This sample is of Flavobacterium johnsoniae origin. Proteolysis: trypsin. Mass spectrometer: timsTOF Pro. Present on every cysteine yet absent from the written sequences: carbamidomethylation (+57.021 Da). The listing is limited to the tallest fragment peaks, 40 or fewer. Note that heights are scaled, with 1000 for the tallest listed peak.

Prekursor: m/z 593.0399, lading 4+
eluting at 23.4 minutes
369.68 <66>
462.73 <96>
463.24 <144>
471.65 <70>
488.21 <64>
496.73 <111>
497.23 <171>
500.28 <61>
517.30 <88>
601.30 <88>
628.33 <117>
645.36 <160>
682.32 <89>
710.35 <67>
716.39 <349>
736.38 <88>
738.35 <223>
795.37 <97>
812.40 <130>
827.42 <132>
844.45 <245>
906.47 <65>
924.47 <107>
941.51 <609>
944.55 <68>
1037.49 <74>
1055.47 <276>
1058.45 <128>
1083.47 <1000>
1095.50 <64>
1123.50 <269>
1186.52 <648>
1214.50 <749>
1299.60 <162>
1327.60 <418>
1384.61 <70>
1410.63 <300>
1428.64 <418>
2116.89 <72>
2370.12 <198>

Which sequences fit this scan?
1) SDRELHGQCMITPQAQQEIK | near certain

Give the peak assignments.
369.68 is b6++, 488.21 is b4, 500.28 is y4-NH3, 517.30 is y4, 601.30 is b5, 628.33 is y5-NH3, 645.36 is y5, 710.35 is a6, 716.39 is y6, 738.35 is b6, 795.37 is b7, 827.42 is y7-NH3, 844.45 is y7, 924.47 is y8-NH3, 941.51 is y8, 1055.47 is b18++, 1083.47 is b9, 1214.50 is b10, 1299.60 is a11, 1327.60 is b11, 1410.63 is b12-H2O, 1428.64 is b12

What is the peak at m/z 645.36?
Identity of m/z 645.36: y5 - the last 5 residues (QQEIK), charge 1+.

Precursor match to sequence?
Error in ppm: +1.7 (calculated m/z 593.0389).